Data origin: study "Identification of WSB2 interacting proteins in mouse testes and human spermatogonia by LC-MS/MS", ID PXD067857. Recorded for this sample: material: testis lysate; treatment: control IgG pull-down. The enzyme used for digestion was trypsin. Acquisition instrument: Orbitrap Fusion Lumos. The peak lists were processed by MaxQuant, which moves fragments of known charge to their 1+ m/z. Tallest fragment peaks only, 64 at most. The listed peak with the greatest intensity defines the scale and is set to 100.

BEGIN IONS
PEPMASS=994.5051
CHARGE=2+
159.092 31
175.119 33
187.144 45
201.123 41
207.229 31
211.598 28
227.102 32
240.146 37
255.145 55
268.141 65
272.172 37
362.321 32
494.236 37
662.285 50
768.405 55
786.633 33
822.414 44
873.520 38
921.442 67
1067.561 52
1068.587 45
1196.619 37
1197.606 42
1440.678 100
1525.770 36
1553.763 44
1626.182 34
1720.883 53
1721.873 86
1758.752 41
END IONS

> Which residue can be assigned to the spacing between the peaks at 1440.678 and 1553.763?
The gap equals 113.085 and corresponds to leucine or isoleucine (L/I), which has a residue mass of 113.084.

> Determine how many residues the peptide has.
16 residues in total.

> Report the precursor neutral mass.
1986.996 Da, the result of (m/z minus 1.00728) times 2.

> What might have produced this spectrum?
(-17.03)-QRPEQGLEWIGYIYPR - 0.99

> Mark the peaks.
159.092 is imm. W, 175.119 is y1, 227.102 is internal PE, 240.146 is a2, 255.145 is y2-NH3, 268.141 is b2, 272.172 is y2, 494.236 is b4, 662.285 is b6-NH3, 768.405 is y6, 921.442 is b8, 1067.561 is y8, 1196.619 is y9, 1440.678 is b12, 1553.763 is b13, 1720.883 is y14, 1721.873 is y14 isotope

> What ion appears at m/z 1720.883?
What appears at m/z 1720.883 is y14, namely the last 14 residues (PEQGLEWIGYIYPR), charge 1+.

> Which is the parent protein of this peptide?
Immunoglobulin heavy variable 1-78 (Ighv1-78, A0A0G2JGN3, Mus musculus), residues 58 to 73.

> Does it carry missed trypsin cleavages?
No missed sites.